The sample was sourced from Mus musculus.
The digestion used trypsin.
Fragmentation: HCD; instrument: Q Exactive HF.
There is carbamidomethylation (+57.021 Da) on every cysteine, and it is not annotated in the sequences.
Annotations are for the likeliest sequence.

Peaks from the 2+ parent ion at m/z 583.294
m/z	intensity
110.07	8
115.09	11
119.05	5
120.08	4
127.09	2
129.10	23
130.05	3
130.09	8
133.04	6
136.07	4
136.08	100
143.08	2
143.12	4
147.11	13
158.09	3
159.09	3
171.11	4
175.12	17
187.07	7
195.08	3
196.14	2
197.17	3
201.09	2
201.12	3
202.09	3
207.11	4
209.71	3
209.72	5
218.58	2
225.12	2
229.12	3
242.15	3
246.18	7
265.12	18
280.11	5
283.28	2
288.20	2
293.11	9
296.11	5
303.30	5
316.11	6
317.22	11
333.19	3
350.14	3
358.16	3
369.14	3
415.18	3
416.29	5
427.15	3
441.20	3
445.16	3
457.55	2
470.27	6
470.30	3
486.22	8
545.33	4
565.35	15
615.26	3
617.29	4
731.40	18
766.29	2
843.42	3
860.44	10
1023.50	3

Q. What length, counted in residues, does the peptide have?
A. Its length is 11 residues.

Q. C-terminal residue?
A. Lysine (K).

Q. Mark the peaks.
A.
115.09,a2+
129.10,y1-H2O+
130.09,y1-NH3+
136.08,imm Y
143.08,b2+
143.12,VA-CO internal
147.11,y1+
171.11,VA internal
187.07,EG internal
201.12,EV-CO internal
229.12,EV internal
246.18,y2+
265.12,YE-CO internal
293.11,YE internal
316.11,EGE internal
317.22,y3+
350.14,YEG internal
358.16,EEV internal
415.18,GEEV internal
416.29,y4+
445.16,EGEE internal
545.33,y5+
731.40,y7+
860.44,y8+
1023.50,y9+

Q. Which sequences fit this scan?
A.
* AAYEGEEVAVK (99%)

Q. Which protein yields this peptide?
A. Leucine-rich repeat serine/threonine-protein kinase 2 (Lrrk2, Q5S006), residues 1896 to 1906.

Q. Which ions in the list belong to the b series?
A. b2.

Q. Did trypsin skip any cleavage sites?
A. No missed sites.